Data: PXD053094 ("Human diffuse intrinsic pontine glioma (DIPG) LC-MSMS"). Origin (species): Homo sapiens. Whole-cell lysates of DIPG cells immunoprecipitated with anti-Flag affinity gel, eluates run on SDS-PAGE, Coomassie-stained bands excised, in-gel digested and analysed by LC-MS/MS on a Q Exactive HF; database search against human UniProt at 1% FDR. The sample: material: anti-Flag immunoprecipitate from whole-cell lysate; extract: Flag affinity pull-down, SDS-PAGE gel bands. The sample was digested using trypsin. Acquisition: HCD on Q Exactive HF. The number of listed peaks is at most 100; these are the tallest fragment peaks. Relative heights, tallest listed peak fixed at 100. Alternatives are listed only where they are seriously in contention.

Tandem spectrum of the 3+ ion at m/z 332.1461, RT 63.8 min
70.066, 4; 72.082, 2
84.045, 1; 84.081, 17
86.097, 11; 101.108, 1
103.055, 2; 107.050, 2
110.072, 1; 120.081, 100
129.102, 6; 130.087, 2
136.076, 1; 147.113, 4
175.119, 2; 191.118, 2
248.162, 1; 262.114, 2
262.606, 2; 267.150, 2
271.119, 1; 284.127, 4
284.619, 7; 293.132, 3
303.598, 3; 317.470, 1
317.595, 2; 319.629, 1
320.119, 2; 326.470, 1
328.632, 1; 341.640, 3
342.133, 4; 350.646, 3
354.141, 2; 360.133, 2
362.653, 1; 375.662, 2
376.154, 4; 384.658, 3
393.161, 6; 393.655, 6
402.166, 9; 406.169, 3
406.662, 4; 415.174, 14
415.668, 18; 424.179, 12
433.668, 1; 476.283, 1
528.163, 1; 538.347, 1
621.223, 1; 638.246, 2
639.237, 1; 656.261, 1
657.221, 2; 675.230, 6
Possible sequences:
- FFDGELTK with a calcium ion in place of two protons (+37.947 Da); the site is not settled (prob. 90%)
Precursor neutral mass: 993.416 Da
Marked peaks: 147.113: y1 | 248.162: y2 | 293.132: y5++ | 350.646: y6++ | 424.179: y7++ | 129.102: y1-H2O | 130.087: y1-NH3 | 284.127: y5-H2O++ | 284.619: y5-NH3++ | 341.640: y6-H2O++ | 342.133: y6-NH3++ | 415.174: y7-H2O++ | 415.668: y7-NH3++ | 267.150: a2 | 326.470: prec-NH3+++ | 84.081: imm K-NH3 | 86.097: imm L/I | 101.108: imm K | 120.081: imm F